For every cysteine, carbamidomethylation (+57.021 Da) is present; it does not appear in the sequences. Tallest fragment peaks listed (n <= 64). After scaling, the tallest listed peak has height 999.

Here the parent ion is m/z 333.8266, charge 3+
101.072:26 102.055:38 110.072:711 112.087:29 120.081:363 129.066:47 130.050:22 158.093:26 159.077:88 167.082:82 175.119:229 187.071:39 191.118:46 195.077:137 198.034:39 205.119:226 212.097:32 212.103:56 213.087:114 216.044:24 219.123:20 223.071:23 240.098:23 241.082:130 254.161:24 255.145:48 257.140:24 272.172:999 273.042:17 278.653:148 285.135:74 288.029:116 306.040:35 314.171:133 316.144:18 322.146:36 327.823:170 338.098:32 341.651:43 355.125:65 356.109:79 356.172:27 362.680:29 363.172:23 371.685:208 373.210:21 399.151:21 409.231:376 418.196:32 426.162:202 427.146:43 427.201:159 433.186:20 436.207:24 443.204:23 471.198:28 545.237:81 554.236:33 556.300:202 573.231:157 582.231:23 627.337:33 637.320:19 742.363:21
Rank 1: QEDAFHPR
Confidence: 0.99
Also possible: none found
PTMs: none | Mass error: +1.0 ppm | Matched intensity: 81% | Taxon: Homo sapiens | Measured neutral mass: 998.458 Da
Matched peaks: 101.072 (a(1)), 102.055 (imm E), 110.072 (imm H), 112.087 (imm R-NH3), 120.081 (imm F), 158.093 (y(1)-NH3), 159.077 (internal-DA-CO), 175.119 (y(1)), 187.071 (internal-DA), 205.119 (y(3)^2), 240.098 (b(2)-H2O), 241.082 (b(2)-NH3), 254.161 (y(2)-H2O), 255.145 (y(2)-NH3), 257.140 (internal-FH-CO), 272.172 (y(2)), 278.653 (y(4)^2), 285.135 (internal-FH), 314.171 (y(5)^2), 327.823 (precursor-H2O^3), 355.125 (b(3)-H2O), 356.109 (b(3)-NH3), 356.172 (internal-AFH), 362.680 (y(6)-H2O^2), 363.172 (y(6)-NH3^2), 371.685 (y(6)^2), 409.231 (y(3)), 426.162 (b(4)-H2O), 427.146 (b(4)-NH3), 427.201 (y(7)-H2O^2), 436.207 (y(7)^2), 471.198 (internal-DAFH), 556.300 (y(4)), 573.231 (b(5)-H2O), 627.337 (y(5)), 742.363 (y(6))

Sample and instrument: The sample material stems from Homo sapiens. U2OS cells expressing lysine-deficient tagged SUMO; SUMO conjugates purified, digested, SUMO-modified peptides enriched and analysed unfractionated and in fractions by nanoLC-MS/MS on a Q Exactive HF. Conditions of this sample: strain: U2OS; material: cells; method: Q Exactive HF; fraction: F0. The protease here was trypsin. Tandem mass spectra were obtained by HCD.